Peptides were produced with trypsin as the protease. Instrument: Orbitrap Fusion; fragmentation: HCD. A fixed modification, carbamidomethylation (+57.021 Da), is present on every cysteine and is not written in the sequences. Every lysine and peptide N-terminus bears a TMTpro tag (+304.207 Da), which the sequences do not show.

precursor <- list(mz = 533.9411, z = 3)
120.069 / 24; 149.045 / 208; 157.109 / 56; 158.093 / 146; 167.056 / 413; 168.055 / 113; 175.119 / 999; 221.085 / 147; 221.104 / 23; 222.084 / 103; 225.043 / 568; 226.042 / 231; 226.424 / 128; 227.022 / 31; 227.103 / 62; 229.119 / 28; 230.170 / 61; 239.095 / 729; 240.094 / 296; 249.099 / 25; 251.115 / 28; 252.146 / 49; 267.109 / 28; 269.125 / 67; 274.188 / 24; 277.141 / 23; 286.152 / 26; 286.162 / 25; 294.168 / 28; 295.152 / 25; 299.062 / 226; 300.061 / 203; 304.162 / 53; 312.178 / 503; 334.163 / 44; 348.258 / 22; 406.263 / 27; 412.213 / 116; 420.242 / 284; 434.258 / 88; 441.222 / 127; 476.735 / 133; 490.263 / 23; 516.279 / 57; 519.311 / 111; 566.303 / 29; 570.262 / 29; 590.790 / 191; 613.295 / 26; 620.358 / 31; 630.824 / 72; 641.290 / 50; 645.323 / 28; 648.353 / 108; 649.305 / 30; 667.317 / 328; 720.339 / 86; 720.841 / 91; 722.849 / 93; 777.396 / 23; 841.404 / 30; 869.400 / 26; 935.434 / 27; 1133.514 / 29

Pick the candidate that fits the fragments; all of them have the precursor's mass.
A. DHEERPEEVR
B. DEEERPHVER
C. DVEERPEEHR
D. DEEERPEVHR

C
Matched b and y ions by option: 4 for A, 4 for B, 13 for C and 4 for D.

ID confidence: high
Peak identities:
- 157.109: y1-H2O
- 158.093: y1-NH3
- 175.119: y1
- 227.103: internal PE
- 229.119: internal VE
- 249.099: internal EH-H2O
- 267.109: internal EH
- 286.152: internal ER
- 294.168: y2-H2O
- 295.152: y2-NH3
- 312.178: y2
- 334.163: y5^2+
- 412.213: y6^2+
- 420.242: b1
- 441.222: y3
- 476.735: y7^2+
- 519.311: b2
- 570.262: y4
- 590.790: y9^2+
- 620.358: a3
- 648.353: b3
- 649.305: y5-H2O
- 667.317: y5
- 777.396: b4
- 935.434: y7-NH3